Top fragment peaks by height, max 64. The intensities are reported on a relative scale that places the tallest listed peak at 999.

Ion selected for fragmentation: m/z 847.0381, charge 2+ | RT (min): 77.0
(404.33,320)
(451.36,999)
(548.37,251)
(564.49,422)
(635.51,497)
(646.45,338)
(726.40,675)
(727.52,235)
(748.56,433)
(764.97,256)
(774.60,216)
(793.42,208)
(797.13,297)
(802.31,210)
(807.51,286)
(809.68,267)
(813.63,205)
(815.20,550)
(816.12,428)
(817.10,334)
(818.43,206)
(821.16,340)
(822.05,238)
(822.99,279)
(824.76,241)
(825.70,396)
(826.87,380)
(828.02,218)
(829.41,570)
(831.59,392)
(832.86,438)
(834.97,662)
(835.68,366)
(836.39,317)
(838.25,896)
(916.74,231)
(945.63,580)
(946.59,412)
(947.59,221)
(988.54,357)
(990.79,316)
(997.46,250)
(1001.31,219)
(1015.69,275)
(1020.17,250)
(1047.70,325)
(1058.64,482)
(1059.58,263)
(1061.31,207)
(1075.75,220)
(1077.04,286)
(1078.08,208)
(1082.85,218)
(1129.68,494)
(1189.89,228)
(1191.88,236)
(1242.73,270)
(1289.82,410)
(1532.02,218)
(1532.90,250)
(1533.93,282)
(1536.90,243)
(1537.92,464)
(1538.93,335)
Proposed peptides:
* (+304.21)-VLEAEVLALK(+304.21)	near certain
Theoretical neutral mass: 1692.0683 Da
Mass error: -3.9 ppm
Intensity explained: 32%
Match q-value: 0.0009
Protein match: Merlin (NF2, P35240)
Marked peaks:
451.36  y1
838.25  parent-H2O²⁺
945.63  b6
635.51  y3
1129.68  b8
1058.64  b7
748.56  y4
564.49  y2
946.59  b6+i
1289.82  y9
646.45  b3
1047.70  y7
404.33  b1
1242.73  b9
1059.58  b7+i

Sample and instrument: Species: Homo sapiens. The sample: strain: HEK293T; material: cultured cells; extract: AHA-labelled newly synthesized proteins, streptavidin enrichment. Proteins were cut into peptides with trypsin. The fragmentation method was CID, and the measurements were made on Orbitrap Fusion Lumos. Fragments were measured at unit resolution, so match them within 0.5 m/z.